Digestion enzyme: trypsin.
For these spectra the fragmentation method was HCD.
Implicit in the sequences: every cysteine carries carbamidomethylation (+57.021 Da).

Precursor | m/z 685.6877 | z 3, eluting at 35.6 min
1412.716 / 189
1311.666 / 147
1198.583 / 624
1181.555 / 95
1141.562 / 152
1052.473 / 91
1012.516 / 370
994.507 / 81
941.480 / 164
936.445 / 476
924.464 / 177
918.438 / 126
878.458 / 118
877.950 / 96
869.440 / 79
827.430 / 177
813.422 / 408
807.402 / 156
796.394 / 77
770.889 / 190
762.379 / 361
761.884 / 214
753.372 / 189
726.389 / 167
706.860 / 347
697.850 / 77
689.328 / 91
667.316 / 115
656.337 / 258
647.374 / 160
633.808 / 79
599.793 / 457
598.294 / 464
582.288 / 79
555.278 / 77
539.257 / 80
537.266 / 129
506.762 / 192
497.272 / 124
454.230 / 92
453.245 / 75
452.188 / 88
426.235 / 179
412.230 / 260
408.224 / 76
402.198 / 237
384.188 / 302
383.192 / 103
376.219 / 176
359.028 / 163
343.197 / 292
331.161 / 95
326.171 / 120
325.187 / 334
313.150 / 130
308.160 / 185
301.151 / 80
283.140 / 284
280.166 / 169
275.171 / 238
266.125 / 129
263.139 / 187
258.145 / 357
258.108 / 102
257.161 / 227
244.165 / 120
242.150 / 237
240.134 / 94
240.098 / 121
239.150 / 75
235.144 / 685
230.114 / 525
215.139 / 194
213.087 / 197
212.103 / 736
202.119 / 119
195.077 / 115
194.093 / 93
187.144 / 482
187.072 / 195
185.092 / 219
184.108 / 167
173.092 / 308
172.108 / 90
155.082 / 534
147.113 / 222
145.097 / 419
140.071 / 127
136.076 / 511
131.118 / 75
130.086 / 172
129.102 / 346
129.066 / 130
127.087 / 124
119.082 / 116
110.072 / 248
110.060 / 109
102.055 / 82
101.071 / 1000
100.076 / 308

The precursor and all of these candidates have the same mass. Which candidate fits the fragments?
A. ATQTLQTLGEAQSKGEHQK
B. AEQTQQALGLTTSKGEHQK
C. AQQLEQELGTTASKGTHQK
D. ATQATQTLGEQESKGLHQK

Option A: ATQTLQTLGEAQSKGEHQK.

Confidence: 99%
Annotation: y1 147.11, y2 275.17, y3 412.23, y5 598.29, y6 726.39, y7 813.42, y8 941.48, y9 1012.52, y9²⁺ 506.76, y10 1141.56, y11 1198.58, y11²⁺ 599.79, y12 1311.67, y12²⁺ 656.34, y13 1412.72, y13²⁺ 706.86, y14²⁺ 770.89, y15²⁺ 827.43, y16²⁺ 877.95, b2 173.09, b3 301.15, b4 402.20, y1-H2O 129.10, y1-NH3 130.09, y2-H2O 257.16, y2-NH3 258.15, y7-NH3 796.39, y9-H2O 994.51, y11-NH3 1181.56, y13-H2O²⁺ 697.85, y14-H2O²⁺ 761.88, y14-NH3²⁺ 762.38, y16-NH3²⁺ 869.44, b2-H2O 155.08, b3-H2O 283.14, b4-H2O 384.19, b5-H2O 497.27, a2 145.10, internal GE 187.07, internal TL-CO 187.14, internal TQ-CO 202.12, internal TQ-H2O 212.10, internal TL 215.14, internal TQ 230.11, internal GEA-H2O 240.10, internal LQ 242.15, internal GEA 258.11, internal HQ 266.13, internal TQT-H2O 313.15, internal QTL-H2O 325.19, internal TQT 331.16, internal QTL 343.20, internal GEHQ 452.19, imm. Q 101.07, imm. E 102.06, imm. H 110.07, y16²⁺ 13C 878.46